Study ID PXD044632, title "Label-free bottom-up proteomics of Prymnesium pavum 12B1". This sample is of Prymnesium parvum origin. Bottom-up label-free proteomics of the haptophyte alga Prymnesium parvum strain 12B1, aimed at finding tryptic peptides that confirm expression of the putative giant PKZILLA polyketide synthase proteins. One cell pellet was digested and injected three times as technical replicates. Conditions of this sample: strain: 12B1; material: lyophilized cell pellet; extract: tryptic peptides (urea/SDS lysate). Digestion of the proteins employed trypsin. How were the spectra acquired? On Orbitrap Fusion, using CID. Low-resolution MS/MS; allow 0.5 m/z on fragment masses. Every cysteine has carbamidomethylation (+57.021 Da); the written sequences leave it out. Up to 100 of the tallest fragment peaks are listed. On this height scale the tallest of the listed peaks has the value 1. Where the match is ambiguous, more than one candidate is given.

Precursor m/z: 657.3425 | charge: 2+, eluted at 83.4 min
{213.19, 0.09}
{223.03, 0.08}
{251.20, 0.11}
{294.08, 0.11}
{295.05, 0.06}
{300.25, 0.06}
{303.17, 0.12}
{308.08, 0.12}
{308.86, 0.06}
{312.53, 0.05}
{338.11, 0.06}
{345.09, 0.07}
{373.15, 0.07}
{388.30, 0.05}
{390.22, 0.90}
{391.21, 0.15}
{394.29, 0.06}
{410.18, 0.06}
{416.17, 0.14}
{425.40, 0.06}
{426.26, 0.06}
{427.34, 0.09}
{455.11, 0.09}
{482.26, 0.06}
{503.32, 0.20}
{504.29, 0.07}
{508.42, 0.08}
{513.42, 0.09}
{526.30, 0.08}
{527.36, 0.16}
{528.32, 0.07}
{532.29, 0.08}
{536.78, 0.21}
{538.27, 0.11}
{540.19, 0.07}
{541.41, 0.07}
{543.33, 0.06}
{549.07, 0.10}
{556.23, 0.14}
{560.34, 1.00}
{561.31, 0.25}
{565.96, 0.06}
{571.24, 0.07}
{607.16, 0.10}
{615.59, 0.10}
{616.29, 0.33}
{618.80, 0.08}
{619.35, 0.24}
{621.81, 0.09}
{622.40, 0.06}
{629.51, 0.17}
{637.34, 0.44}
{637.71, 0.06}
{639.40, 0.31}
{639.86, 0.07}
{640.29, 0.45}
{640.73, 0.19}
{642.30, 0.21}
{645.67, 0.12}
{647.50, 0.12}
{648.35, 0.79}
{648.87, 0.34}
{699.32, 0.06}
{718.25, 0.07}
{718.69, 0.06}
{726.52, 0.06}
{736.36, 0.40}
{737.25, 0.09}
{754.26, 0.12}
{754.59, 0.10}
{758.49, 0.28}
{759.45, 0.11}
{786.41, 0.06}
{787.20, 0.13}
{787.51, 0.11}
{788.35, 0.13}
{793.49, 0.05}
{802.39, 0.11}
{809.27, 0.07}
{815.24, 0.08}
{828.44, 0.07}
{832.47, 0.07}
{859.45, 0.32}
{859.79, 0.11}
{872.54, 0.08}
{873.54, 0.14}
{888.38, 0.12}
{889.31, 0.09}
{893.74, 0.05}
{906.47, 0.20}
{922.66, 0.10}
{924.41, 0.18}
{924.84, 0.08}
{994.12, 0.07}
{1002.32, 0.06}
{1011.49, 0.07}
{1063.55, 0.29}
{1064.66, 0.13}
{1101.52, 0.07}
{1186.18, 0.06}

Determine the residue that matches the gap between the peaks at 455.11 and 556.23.
It works out to 101.12, which fits threonine (T) (residue mass 101.05).

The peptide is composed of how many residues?
It has 12 residues.

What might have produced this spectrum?
SYGFTVVGISQR
Certainty: high

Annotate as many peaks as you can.
560.34 [y5+], 390.22 [y3+], 648.35 [parent-H2O++], 637.34 [b6-H2O+], 736.36 [b7-H2O+], 859.45 [y8+], 1063.55 [y10+], 758.49 [y7+], 561.31 [y5+ M+1], 503.32 [y4+], 906.47 [b9-H2O+], 924.41 [b9+], 391.21 [y3+ M+1], 556.23 [b5+], 1064.66 [y10+ M+1], 308.08 [b3+], 754.26 [b7+], 303.17 [y2+], 251.20 [b2+], 759.45 [y7+ M+1], 538.27 [b5-H2O+], 455.11 [b4+], 737.25 [b7-H2O+ M+1], 532.29 [y10++], 223.03 [a2+], 1011.49 [b10+], 373.15 [y3-NH3+], 504.29 [y4+ M+1], 543.33 [y5-NH3+], 793.49 [b8-H2O+]

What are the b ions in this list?
b2, b3, b4, b5, b7, b9 and b10.

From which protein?
Calcineurin-like phosphoesterase domain-containing protein (AB1Y20_015068, A0AB34JXC5), residues 354 to 365.

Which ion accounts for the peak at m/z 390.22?
m/z: 390.22 | Ion: y3+ | Description: the last 3 residues (SQR), charge 1+